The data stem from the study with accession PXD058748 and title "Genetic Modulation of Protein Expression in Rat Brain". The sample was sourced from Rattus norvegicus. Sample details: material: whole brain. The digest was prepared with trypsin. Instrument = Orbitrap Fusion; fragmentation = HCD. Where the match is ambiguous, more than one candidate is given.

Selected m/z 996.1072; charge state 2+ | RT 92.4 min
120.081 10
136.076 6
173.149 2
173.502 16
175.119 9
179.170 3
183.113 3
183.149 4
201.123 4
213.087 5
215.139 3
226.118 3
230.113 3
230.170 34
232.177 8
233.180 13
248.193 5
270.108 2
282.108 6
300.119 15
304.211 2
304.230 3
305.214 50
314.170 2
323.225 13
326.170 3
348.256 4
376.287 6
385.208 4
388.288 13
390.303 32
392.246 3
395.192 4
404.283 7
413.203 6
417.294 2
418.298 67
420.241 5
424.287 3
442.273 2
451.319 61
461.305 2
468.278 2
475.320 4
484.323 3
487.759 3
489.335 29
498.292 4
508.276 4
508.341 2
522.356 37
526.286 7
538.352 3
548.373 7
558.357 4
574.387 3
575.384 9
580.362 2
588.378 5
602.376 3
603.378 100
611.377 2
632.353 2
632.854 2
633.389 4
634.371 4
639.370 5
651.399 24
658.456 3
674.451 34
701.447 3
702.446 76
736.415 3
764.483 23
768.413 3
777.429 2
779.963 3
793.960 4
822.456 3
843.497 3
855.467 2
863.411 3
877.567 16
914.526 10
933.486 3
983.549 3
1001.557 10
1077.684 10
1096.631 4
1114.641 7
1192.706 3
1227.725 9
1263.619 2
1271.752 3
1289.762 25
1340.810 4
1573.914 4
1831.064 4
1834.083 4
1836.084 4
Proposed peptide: [+304.2071]-LANVPDSILLEAK[+304.2071] (99%)
Molecular formula: C78[13C]14H157N17[15N]4O26; Calculated monoisotopic mass: 1990.1960 Da; Precursor mass error: +1.9 ppm; Backbone bonds with an ion: 12 of 12; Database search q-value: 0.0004; From protein: Pogo transposable element derived with ZNF domain (Pogz, A0ABK0LDR4); Residues: 1266-1278; Organism: Rattus norvegicus; Precursor neutral mass: 1990.200 Da; Residues whose order the peaks leave open: none
Ion assignments: 451.319 [y1]; 522.356 [y2]; 651.399 [y3]; 764.483 [y4]; 877.567 [y5]; 1077.684 [y7]; 1192.706 [y8]; 1289.762 [y9]; 1573.914 [y12]; 418.298 [b1]; 489.335 [b2]; 603.378 [b3]; 702.446 [b4]; 914.526 [b6]; 1001.557 [b7]; 1114.641 [b8]; 1227.725 [b9]; 1340.810 [b10]; 633.389 [y3-18]; 634.371 [y3-17]; 1271.752 [y9-18]; 983.549 [b7-18]; 1096.631 [b8-18]; 390.303 [a1]; 575.384 [a3]; 674.451 [a4]; 183.113 [internal SI-18]; 201.123 [internal SI]; 213.087 [internal PD]; 282.108 [internal PDS-18]; 300.119 [internal PDS]; 314.170 [internal LEA]; 413.203 [internal PDSI]; 526.286 [internal PDSIL]; 639.370 [internal PDSILL]; 305.214 [cleaved tag]